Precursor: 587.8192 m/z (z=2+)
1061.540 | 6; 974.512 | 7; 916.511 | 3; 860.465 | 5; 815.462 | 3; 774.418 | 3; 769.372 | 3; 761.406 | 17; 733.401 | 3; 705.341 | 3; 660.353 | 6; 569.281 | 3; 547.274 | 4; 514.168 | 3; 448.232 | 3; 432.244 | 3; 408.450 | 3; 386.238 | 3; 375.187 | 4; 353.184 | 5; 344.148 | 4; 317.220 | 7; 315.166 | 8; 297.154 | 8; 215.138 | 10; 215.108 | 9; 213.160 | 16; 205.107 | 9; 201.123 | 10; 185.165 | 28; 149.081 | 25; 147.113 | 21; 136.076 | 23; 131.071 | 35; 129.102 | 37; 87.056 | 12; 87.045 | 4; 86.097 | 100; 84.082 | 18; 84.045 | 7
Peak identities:
m/z 147.113: y1
m/z 317.220: y3
m/z 432.244: y4
m/z 547.274: y5
m/z 660.353: y6
m/z 761.406: y7
m/z 860.465: y8
m/z 974.512: y9
m/z 1061.540: y10
m/z 201.123: b2
m/z 315.166: b3
m/z 129.102: y1-H2O
m/z 297.154: b3-H2O
m/z 215.138: int TI
m/z 344.148: int IDD
m/z 84.082: imm. K-NH3
m/z 86.097: imm. L/I
m/z 87.056: imm. N
Putative IDs:
1. ISNVTIDDIGK [very strong]
Calculated mass: 1173.6241 Da | Precursor error: -0.2 ppm | Backbone bonds with an ion: 9 of 10 | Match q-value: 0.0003 | Protein: Pre-mRNA-splicing factor CWC22, putative (PF3D7_1238300, Q8I540) | Position in protein: 392-402 | Order not shown by the fragments: I9-G10

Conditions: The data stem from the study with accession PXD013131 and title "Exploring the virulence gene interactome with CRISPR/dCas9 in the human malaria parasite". Derived from Plasmodium falciparum 3D7. Sample conditions: strain: 3D7. Protease for the digest: trypsin. Fragmentation was carried out by HCD, with Q Exactive HF-X as the instrument.